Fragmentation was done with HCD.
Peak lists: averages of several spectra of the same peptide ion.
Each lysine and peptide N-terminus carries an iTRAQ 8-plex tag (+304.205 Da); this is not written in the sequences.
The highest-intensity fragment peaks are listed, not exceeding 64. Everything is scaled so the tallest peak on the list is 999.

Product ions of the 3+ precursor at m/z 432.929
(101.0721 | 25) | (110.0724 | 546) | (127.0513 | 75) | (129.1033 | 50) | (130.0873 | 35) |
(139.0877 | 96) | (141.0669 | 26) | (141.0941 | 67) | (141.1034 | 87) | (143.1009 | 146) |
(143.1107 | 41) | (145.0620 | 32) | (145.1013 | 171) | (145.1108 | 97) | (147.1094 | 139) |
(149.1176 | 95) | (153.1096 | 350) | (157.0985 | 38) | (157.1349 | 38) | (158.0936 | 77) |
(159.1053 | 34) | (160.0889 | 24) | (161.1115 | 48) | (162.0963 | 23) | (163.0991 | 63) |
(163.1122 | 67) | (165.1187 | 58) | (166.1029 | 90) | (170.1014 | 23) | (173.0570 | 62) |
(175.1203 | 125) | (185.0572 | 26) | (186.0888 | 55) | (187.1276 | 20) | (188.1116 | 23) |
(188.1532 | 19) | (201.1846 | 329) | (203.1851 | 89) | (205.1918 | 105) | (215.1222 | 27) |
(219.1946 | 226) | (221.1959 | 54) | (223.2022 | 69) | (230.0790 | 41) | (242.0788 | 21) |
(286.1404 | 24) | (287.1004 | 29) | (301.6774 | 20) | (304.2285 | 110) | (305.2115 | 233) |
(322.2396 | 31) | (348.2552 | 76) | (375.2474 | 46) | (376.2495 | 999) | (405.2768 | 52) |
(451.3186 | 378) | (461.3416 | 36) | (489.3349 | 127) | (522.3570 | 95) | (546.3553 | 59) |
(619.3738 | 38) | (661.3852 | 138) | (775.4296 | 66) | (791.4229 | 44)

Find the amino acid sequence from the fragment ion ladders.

From precursor m/z 432.929 and charge 3+, the neutral mass comes to 1295.765 Da.

b fragments, read from the N-terminus, starting with one proton (1.007):
b1 376.2495: +375.2422 = A with the terminal +304.21
b2 489.3349: +113.0854 = L/I
b3 546.3553: +57.0204 = G
b4 661.3852: +115.0299 = D
b5 775.4296: +114.0444 = N
From the last b ion to the whole peptide (MH+ - H2O): 503.33 = a mass that would fit A + K(+304.21)

Reading, N- to C-terminus: ALGDN{503.33} (unresolved stretches are given as masses). L is written for L/I.

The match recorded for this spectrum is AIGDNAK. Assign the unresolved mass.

503.33 Da is AK(itraq8), whose residues add up to 503.337.
The whole peptide comes to 1295.766 Da, against 1295.765 measured.

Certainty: 0.99
Ions assigned: internal IGD (286.1404), internal GDN (287.1004), tag ion (305.2115), a1 (348.2552), b1 (376.2495), y1 (451.3186), a2 (461.3416), b2 (489.3349), y2 (522.3570), b3 (546.3553), y3-NH3 (619.3738), b4 (661.3852), b5 (775.4296), y5-NH3 (791.4229)